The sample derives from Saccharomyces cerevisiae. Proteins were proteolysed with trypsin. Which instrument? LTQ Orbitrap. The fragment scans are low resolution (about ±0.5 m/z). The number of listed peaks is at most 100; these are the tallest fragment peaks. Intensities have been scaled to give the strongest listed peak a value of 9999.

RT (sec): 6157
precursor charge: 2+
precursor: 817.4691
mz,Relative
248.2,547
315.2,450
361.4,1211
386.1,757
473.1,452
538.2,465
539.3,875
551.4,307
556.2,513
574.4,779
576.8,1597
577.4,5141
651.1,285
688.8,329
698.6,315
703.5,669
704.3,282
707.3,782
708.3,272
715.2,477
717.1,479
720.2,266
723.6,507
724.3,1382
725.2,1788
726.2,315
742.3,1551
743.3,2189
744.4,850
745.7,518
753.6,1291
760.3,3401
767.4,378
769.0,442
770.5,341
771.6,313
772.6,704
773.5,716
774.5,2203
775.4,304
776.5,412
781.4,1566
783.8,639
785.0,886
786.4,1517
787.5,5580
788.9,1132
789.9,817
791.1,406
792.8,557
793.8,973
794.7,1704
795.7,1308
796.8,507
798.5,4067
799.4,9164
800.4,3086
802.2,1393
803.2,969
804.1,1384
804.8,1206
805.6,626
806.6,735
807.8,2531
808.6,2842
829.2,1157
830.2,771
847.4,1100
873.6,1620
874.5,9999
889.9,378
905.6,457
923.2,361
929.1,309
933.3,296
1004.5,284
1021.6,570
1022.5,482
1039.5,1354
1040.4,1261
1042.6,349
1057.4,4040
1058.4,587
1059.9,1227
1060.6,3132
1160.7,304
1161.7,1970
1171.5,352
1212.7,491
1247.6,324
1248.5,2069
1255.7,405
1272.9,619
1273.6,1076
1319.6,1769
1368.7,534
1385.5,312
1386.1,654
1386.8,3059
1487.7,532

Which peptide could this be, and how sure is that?
SNIASTWSPIPLITK[Label:13C(6)], 99%

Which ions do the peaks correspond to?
{"315.2": "b3", "386.1": "b4", "473.1": "b5", "556.2": "b6-H2O", "577.4": "y5", "717.1": "y13(2+)", "742.3": "b7-H2O", "743.3": "b7-NH3", "744.4": "b7-NH3 iso1", "760.3": "b7", "770.5": "y7-NH3", "787.5": "y7", "808.6": "precursor-H2O(2+)", "847.4": "b8", "874.5": "y8", "1039.5": "b10-H2O", "1042.6": "y9-H2O", "1057.4": "b10", "1058.4": "b10 iso1", "1060.6": "y9", "1161.7": "y10"}